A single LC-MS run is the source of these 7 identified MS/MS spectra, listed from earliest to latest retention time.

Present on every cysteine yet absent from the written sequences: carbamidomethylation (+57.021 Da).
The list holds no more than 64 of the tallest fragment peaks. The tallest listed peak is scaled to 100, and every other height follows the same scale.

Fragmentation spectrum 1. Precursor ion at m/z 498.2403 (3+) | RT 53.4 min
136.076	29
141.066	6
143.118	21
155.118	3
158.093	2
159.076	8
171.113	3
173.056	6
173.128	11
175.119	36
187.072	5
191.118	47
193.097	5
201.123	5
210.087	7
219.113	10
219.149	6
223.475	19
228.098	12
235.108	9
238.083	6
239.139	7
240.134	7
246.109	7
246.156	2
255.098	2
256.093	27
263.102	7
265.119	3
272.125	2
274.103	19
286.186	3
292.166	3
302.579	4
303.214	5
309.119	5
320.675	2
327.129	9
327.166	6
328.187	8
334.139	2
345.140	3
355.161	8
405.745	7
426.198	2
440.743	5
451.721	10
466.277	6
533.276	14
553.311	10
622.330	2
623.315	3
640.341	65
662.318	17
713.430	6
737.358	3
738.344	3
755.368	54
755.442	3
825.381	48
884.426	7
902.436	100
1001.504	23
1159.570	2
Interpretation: FADGTVFDSSYKR
Posterior probability: 0.99
Error: -0.2 ppm
Matched intensity: 68%
Backbone bonds with an ion: 10 of 12
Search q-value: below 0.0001
Protein match: peptidylprolyl isomerase (KK1_033240, A0A151RRR4)
Precursor neutral mass: 1491.699 Da
Identified fragments:
136.076	29	imm(Y)
141.066	6	internal-GT-H2O
143.118	21	unassigned
155.118	3	unassigned
158.093	2	y1-NH3
159.076	8	internal-GT
171.113	3	unassigned
173.056	6	internal-DG
173.128	11	internal-TV-CO
175.119	36	y1
187.072	5	internal-AD
191.118	47	a2
193.097	5	unassigned
201.123	5	internal-TV
210.087	7	unassigned
219.113	10	b2
219.149	6	unassigned
223.475	19	unassigned
228.098	12	unassigned
235.108	9	internal-FD-CO
238.083	6	unassigned
239.139	7	unassigned
240.134	7	unassigned
246.109	7	unassigned
246.156	2	unassigned
255.098	2	unassigned
256.093	27	internal-DGT-H2O
263.102	7	internal-FD
265.119	3	unassigned
272.125	2	unassigned
274.103	19	internal-DGT
286.186	3	y2-NH3
292.166	3	internal-YK
302.579	4	unassigned
303.214	5	y2
309.119	5	unassigned
320.675	2	y5^2+
327.129	9	unassigned
327.166	6	unassigned
328.187	8	unassigned
334.139	2	b3
345.140	3	internal-ADGT
355.161	8	unassigned
405.745	7	unassigned
426.198	2	unassigned
440.743	5	unassigned
451.721	10	y7^2+
466.277	6	y3
533.276	14	unassigned
553.311	10	y4
622.330	2	y5-H2O
623.315	3	y5-NH3
640.341	65	y5
662.318	17	unassigned
713.430	6	unassigned
737.358	3	y6-H2O
738.344	3	b7
755.368	54	y6
755.442	3	unassigned
825.381	48	unassigned
884.426	7	y7-H2O
902.436	100	y7
1001.504	23	y8
1159.570	2	y10

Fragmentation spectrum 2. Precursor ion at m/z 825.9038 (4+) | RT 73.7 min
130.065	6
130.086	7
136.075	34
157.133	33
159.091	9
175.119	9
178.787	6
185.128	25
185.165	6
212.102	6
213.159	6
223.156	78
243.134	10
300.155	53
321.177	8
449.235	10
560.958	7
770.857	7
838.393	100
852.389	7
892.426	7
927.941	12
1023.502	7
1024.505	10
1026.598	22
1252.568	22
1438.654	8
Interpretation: IADLVEKHNDEIAALETWDNGKPYEQSSK
Posterior probability: 0.90
Error: -2.6 ppm
Matched intensity: 66%
Backbone bonds with an ion: 8 of 28
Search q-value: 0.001
Protein match: aldehyde dehydrogenase (NAD(+)) (KK1_001087, A0A151SJB7)
Precursor neutral mass: 3299.586 Da
Identified fragments:
130.065	6	unassigned
130.086	7	y1-NH3
136.075	34	imm(Y)
157.133	33	a2
159.091	9	imm(W)
175.119	9	unassigned
178.787	6	unassigned
185.128	25	b2
185.165	6	internal-LV-CO
212.102	6	unassigned
213.159	6	internal-LV
223.156	78	unassigned
243.134	10	internal-EI
300.155	53	b3
321.177	8	y3
449.235	10	y4
560.958	7	unassigned
770.857	7	unassigned
838.393	100	y7
852.389	7	unassigned
892.426	7	unassigned
927.941	12	unassigned
1023.502	7	y9
1024.505	10	unassigned
1026.598	22	unassigned
1252.568	22	y11
1438.654	8	y12

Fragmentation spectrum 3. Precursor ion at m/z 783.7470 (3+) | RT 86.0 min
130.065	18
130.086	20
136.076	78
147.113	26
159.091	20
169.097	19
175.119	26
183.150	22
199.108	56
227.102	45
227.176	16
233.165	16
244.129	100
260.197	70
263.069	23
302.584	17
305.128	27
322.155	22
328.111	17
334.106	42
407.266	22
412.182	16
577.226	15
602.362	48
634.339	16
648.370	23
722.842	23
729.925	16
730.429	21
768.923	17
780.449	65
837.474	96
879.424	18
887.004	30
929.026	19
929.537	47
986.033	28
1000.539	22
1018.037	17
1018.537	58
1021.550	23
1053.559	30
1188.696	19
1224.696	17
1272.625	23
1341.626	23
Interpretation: SGVADM(ox)VNTGGRPGSAITAALFLK
Posterior probability: 0.90
Error: +1.4 ppm
Matched intensity: 46%
Backbone bonds with an ion: 10 of 23
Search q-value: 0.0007
Protein match: Leucine aminopeptidase 1 (KK1_031097, A0A151RXM3)
Precursor neutral mass: 2348.219 Da
Identified fragments:
130.065	18	unassigned
130.086	20	y1-NH3
136.076	78	unassigned
147.113	26	y1
159.091	20	unassigned
169.097	19	unassigned
175.119	26	unassigned
183.150	22	unassigned
199.108	56	unassigned
227.102	45	unassigned
227.176	16	unassigned
233.165	16	unassigned
244.129	100	b3
260.197	70	y2
263.069	23	unassigned
302.584	17	unassigned
305.128	27	unassigned
322.155	22	unassigned
328.111	17	unassigned
334.106	42	internal-ADM(ox)
407.266	22	y3
412.182	16	b5-H2O
577.226	15	b6
602.362	48	unassigned
634.339	16	unassigned
648.370	23	unassigned
722.842	23	unassigned
729.925	16	y15^2+
730.429	21	y15^2+ M+1
768.923	17	unassigned
780.449	65	y16^2+
837.474	96	y17^2+
879.424	18	unassigned
887.004	30	y18^2+
929.026	19	unassigned
929.537	47	unassigned
986.033	28	y20-CH4SO^2+
1000.539	22	unassigned
1018.037	17	y20^2+
1018.537	58	unassigned
1021.550	23	y21-CH4SO^2+
1053.559	30	y21^2+
1188.696	19	y12
1224.696	17	unassigned
1272.625	23	unassigned
1341.626	23	unassigned

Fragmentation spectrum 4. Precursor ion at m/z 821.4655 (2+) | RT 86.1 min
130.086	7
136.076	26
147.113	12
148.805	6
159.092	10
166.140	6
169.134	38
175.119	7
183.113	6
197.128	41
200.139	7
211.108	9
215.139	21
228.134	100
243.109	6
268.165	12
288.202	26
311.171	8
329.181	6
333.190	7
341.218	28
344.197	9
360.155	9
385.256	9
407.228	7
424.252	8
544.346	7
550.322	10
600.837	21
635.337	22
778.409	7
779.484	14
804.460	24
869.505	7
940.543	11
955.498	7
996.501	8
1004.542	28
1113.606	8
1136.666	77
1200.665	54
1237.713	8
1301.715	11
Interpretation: INLTPVALM(ox)EGGALVK
Posterior probability: 0.90
Error: -0.4 ppm
Matched intensity: 56%
Backbone bonds with an ion: 6 of 15
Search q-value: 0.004
Protein match: Glutathione reductase (KK1_029054, A0A151S302)
Precursor neutral mass: 1640.916 Da
Identified fragments:
130.086	7	y1-NH3
136.076	26	unassigned
147.113	12	y1
148.805	6	unassigned
159.092	10	unassigned
166.140	6	unassigned
169.134	38	unassigned
175.119	7	unassigned
183.113	6	unassigned
197.128	41	unassigned
200.139	7	a2
211.108	9	b2-NH3
215.139	21	unassigned
228.134	100	b2
243.109	6	unassigned
268.165	12	internal-PVA
288.202	26	unassigned
311.171	8	internal-NLT-H2O
329.181	6	internal-NLT
333.190	7	unassigned
341.218	28	b3
344.197	9	unassigned
360.155	9	unassigned
385.256	9	unassigned
407.228	7	unassigned
424.252	8	b4-H2O
544.346	7	y6
550.322	10	unassigned
600.837	21	y12^2+
635.337	22	unassigned
778.409	7	unassigned
779.484	14	unassigned
804.460	24	unassigned
869.505	7	y9-CH4SO
940.543	11	y10-CH4SO
955.498	7	unassigned
996.501	8	unassigned
1004.542	28	y10
1113.606	8	unassigned
1136.666	77	y12-CH4SO
1200.665	54	y12
1237.713	8	y13-CH4SO
1301.715	11	y13

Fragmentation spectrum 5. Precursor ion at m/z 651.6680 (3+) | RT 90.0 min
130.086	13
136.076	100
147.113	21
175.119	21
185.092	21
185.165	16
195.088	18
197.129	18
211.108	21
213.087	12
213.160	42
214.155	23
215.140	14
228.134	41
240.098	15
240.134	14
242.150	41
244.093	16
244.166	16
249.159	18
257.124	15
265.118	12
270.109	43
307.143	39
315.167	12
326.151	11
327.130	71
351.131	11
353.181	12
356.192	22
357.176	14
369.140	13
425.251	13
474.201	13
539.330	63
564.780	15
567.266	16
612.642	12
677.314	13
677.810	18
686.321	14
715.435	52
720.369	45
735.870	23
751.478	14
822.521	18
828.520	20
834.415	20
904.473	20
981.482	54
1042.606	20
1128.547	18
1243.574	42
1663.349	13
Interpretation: VQQLLQDFFNGKDLCK
Posterior probability: 0.99
Error: -0.2 ppm
Matched intensity: 31%
Backbone bonds with an ion: 10 of 15
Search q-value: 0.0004
Precursor neutral mass: 1951.982 Da
Identified fragments:
130.086	13	y1-NH3
136.076	100	unassigned
147.113	21	y1
175.119	21	unassigned
185.092	21	unassigned
185.165	16	unassigned
195.088	18	unassigned
197.129	18	unassigned
211.108	21	b2-NH3
213.087	12	unassigned
213.160	42	unassigned
214.155	23	unassigned
215.140	14	unassigned
228.134	41	b2
240.098	15	unassigned
240.134	14	unassigned
242.150	41	unassigned
244.093	16	unassigned
244.166	16	unassigned
249.159	18	unassigned
257.124	15	unassigned
265.118	12	unassigned
270.109	43	unassigned
307.143	39	y2
315.167	12	unassigned
326.151	11	unassigned
327.130	71	unassigned
351.131	11	unassigned
353.181	12	unassigned
356.192	22	b3
357.176	14	internal-LQD
369.140	13	unassigned
425.251	13	unassigned
474.201	13	unassigned
539.330	63	unassigned
564.780	15	y9^2+
567.266	16	unassigned
612.642	12	unassigned
677.314	13	y11-H2O^2+
677.810	18	y11-NH3^2+
686.321	14	y11^2+
715.435	52	unassigned
720.369	45	y6
735.870	23	unassigned
751.478	14	unassigned
822.521	18	unassigned
828.520	20	unassigned
834.415	20	y7
904.473	20	unassigned
981.482	54	y8
1042.606	20	unassigned
1128.547	18	y9
1243.574	42	y10
1663.349	13	unassigned

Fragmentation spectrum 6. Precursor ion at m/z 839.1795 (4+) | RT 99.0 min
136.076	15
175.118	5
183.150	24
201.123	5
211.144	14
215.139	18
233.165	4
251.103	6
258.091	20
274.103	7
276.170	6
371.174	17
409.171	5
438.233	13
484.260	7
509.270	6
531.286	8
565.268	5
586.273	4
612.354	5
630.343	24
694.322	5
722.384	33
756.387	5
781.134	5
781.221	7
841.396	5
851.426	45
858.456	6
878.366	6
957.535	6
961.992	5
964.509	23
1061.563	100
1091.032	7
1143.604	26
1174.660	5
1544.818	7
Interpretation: EIQGHESDKFLSYFKPCIIPLEGGVASGFK
Posterior probability: 0.90
Error: +2.6 ppm
Matched intensity: 78%
Backbone bonds with an ion: 13 of 29
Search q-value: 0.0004
Precursor neutral mass: 3352.689 Da
Identified fragments:
136.076	15	imm(Y)
175.118	5	unassigned
183.150	24	internal-IP-CO
201.123	5	internal-LS
211.144	14	internal-IP
215.139	18	a2
233.165	4	unassigned
251.103	6	internal-SY
258.091	20	internal-PC
274.103	7	unassigned
276.170	6	y2-H2O
371.174	17	internal-PCI
409.171	5	unassigned
438.233	13	y4
484.260	7	internal-PCII
509.270	6	y5
531.286	8	y11^2+
565.268	5	b5
586.273	4	b10^2+
612.354	5	unassigned
630.343	24	unassigned
694.322	5	b6
722.384	33	y8
756.387	5	unassigned
781.134	5	unassigned
781.221	7	unassigned
841.396	5	b14^2+
851.426	45	y9
858.456	6	y23^3+
878.366	6	b8-H2O
957.535	6	unassigned
961.992	5	unassigned
964.509	23	y10
1061.563	100	y11
1091.032	7	unassigned
1143.604	26	unassigned
1174.660	5	y12
1544.818	7	y15

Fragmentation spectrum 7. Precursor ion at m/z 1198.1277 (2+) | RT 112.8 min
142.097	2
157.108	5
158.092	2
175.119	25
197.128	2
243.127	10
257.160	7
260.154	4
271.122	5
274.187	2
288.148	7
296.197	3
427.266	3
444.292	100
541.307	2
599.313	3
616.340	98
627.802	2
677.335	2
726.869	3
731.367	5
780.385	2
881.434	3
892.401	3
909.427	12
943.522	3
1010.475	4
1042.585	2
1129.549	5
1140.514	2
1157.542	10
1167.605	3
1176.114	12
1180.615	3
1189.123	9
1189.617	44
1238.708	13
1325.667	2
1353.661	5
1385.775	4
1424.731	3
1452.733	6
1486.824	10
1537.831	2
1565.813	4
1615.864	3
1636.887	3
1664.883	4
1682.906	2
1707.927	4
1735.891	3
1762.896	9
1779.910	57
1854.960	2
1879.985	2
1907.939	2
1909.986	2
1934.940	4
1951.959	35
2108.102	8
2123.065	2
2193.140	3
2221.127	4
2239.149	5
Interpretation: RMPTFFETFPVVLVDGDGIVR
Posterior probability: 0.99
Error: +0.1 ppm
Matched intensity: 92%
Backbone bonds with an ion: 16 of 20
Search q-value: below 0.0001
Protein match: Photosystem II CP47 reaction center protein (psbB, A0A1D8DAV3)
Precursor neutral mass: 2394.241 Da
Identified fragments:
142.097	2	unassigned
157.108	5	y1-H2O
158.092	2	y1-NH3
175.119	25	y1
197.128	2	internal-PV
243.127	10	unassigned
257.160	7	y2-NH3
260.154	4	a2
271.122	5	b2-NH3
274.187	2	y2
288.148	7	b2
296.197	3	internal-PVV
427.266	3	y4-NH3
444.292	100	y4
541.307	2	y5-H2O
599.313	3	y6-NH3
616.340	98	y6
627.802	2	b10^2+
677.335	2	b11^2+
726.869	3	b12^2+
731.367	5	y7
780.385	2	b6
881.434	3	a7
892.401	3	b7-NH3
909.427	12	b7
943.522	3	y9
1010.475	4	b8
1042.585	2	y10
1129.549	5	a9
1140.514	2	b9-NH3
1157.542	10	b9
1167.605	3	unassigned
1176.114	12	unassigned
1180.615	3	unassigned
1189.123	9	prec-H2O^2+
1189.617	44	prec-NH3^2+
1238.708	13	y12
1325.667	2	a11
1353.661	5	b11
1385.775	4	y13
1424.731	3	a12
1452.733	6	b12
1486.824	10	y14
1537.831	2	unassigned
1565.813	4	b13
1615.864	3	y15
1636.887	3	a14
1664.883	4	b14
1682.906	2	unassigned
1707.927	4	unassigned
1735.891	3	unassigned
1762.896	9	b15-NH3
1779.910	57	b15
1854.960	2	unassigned
1879.985	2	unassigned
1907.939	2	unassigned
1909.986	2	y17
1934.940	4	b17-NH3
1951.959	35	b17
2108.102	8	y19
2123.065	2	unassigned
2193.140	3	a20
2221.127	4	b20
2239.149	5	y20

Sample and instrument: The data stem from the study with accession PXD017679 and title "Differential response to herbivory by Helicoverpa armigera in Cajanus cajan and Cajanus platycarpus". The sample was sourced from Cajanus cajan. Conditions of this sample: material: leaf. The digestion used trypsin. Measurements were performed with Q Exactive HF as the instrument.